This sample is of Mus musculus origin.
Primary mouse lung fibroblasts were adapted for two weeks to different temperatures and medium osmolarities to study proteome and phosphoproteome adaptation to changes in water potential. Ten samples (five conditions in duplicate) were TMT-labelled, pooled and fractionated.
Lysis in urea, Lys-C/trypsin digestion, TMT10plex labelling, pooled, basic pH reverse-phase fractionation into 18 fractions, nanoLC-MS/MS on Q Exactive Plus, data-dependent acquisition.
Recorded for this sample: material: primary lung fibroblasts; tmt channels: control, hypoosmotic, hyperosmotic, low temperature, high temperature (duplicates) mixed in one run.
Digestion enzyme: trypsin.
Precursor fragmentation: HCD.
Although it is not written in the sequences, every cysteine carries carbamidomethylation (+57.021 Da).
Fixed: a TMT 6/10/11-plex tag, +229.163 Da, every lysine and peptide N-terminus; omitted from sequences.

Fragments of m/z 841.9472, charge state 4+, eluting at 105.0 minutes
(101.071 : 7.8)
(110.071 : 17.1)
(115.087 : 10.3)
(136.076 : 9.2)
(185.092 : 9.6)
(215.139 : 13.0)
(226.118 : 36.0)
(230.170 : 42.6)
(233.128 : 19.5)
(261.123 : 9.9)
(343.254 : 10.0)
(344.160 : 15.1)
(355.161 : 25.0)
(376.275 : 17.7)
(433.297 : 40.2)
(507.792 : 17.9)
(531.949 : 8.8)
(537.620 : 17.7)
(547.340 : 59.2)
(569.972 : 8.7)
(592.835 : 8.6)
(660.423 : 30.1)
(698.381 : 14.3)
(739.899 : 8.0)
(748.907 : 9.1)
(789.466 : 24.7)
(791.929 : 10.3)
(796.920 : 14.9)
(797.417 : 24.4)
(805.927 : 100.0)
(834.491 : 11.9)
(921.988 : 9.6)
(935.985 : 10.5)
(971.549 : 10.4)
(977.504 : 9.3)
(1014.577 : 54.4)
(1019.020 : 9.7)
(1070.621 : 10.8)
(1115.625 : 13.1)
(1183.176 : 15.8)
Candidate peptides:
1) IVQTYHVNM[+15.9949]AGTNPYTTITPQEINGK (confidence 0.90)
Modifications: oxidation on M9
Elemental formula: C143[13C]8H240N36[15N]2O46S
Error: +1.7 ppm
Backbone bonds with an ion: 12 of 25
Source protein: Alpha-actinin-1 (Actn1, Q7TPR4)
Position in protein: 578-603
Marked peaks:
376.275,y1+
433.297,y2+
547.340,y3+
660.423,y4+
789.466,y5+
1014.577,y7+
507.792,y7++
1115.625,y8+
343.254,b1+
834.491,b5+
971.549,b6+
1070.621,b7+
592.835,b8++
215.139,int TI
226.118,int PQ
233.128,int PY-CO
261.123,int PY
355.161,int PQE
101.071,imm. Q
110.071,imm. H
136.076,imm. Y
230.170,tag ion